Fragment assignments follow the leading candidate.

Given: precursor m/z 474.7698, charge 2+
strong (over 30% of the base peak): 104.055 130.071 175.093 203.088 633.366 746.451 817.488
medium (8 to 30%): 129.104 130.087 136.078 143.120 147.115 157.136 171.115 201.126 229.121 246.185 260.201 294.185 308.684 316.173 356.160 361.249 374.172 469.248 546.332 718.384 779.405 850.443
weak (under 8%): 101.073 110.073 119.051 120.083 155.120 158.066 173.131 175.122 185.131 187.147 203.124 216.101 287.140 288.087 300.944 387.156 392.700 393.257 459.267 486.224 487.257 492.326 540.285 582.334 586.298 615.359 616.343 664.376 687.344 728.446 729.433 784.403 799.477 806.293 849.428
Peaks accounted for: 175.093 = a2; 633.366 = y6; 746.451 = y7; 203.088 = b2; 104.055 = Imm-M; 817.488 = y8; 147.115 = y1; 546.332 = y5; 129.104 = y1-18; 130.087 = y1-17; 361.249 = y3; 201.126 = int LS; 157.136 = int AL-28; 374.172 = int SANT; 316.173 = b3; 260.201 = y2; 728.446 = y7-18; 216.101 = int NT; 799.477 = y8-18; 185.131 = int AL; 615.359 = y6-18; 173.131 = int LS-28; 287.140 = int ANT; 616.343 = y6-17
Assignment: MALSANTLK
How sure: 99%
Modifications: none
Monoisotopic mass: 947.5110 Da
Share of listed intensity explained: 63%
Cleavages seen: 7 of 8
Protein's organism: Carnobacterium divergens

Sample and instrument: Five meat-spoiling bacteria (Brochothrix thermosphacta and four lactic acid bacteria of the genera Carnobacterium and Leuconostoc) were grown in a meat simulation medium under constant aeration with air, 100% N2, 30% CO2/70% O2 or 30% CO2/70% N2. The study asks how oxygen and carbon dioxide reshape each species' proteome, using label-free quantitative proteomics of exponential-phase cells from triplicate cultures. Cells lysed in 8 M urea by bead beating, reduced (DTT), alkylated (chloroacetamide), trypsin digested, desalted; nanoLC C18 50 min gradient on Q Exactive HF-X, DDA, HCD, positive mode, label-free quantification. Proteolytic enzyme: trypsin. Mass spectrometer: Q Exactive HF-X. Fragmentation method: HCD.